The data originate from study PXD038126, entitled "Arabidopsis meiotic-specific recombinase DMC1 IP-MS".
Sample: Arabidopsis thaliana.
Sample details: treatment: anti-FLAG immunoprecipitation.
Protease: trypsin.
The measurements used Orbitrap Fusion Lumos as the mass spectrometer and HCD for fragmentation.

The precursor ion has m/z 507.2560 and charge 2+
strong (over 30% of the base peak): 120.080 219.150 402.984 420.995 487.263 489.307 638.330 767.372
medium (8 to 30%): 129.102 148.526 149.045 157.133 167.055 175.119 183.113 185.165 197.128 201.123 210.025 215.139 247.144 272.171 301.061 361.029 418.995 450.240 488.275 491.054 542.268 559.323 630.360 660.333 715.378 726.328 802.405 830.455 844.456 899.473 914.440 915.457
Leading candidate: VFESTFAGR
Match probability: 99%
Modifications: none; Chemical formula: C46H68N12O14; Monoisotopic mass: 1012.4978 Da; Mass error: -0.3 ppm; Bond coverage: 5 of 8; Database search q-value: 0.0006; Stretches of unproven order: S4-T5, F6-G8
Labelled peaks: 175.119: y1 +R; 450.240: y4 +FAG; 638.330: y6 +ST; 767.372: y7 +E; 914.440: y8 +F; 247.144: b2 +VF; 219.150: a2; 120.080: F immonium